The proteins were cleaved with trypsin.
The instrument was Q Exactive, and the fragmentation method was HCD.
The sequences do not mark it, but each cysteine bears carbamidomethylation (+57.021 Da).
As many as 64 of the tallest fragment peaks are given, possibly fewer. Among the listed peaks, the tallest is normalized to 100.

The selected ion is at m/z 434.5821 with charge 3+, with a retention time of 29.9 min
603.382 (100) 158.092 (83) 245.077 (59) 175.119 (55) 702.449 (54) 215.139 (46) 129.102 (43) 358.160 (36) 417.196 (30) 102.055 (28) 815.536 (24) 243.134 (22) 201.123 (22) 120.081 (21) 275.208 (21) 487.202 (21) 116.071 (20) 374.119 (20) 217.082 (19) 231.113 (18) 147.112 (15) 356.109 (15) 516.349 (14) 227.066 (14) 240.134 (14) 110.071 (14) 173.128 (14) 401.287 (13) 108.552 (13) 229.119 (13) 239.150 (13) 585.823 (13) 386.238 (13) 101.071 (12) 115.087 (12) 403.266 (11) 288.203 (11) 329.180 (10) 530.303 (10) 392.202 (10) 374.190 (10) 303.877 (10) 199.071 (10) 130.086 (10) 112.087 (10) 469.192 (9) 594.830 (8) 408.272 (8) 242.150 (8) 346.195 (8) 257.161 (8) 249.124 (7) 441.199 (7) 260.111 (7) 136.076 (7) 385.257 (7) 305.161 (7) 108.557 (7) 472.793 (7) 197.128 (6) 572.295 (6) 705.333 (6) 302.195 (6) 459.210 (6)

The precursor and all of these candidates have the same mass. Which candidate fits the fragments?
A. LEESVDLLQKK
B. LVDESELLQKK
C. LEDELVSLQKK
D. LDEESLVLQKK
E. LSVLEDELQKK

C, peptide LEDELVSLQKK. Matched b and y fragment ions: 8 for A, 5 for B, 15 for C, 11 for D and 6 for E.

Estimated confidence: 99%
Fragment matches: y1 at 147.112, y2 at 275.208, y3 at 403.266, y4 at 516.349, y5 at 603.382, y5 2+ at 302.195, y6 at 702.449, y7 at 815.536, y7 2+ at 408.272, y8 2+ at 472.793, y9 2+ at 530.303, y10 2+ at 594.830, b2 at 243.134, b3 at 358.160, b4 at 487.202, y1-H2O at 129.102, y1-NH3 at 130.086, y3-H2O at 385.257, y3-NH3 at 386.238, y10-H2O 2+ at 585.823, b4-H2O at 469.192, a2 at 215.139, a4 at 459.210, int SLQ at 329.180, int EDE-H2O at 356.109, int EDE at 374.119, Q immonium at 101.071, E immonium at 102.055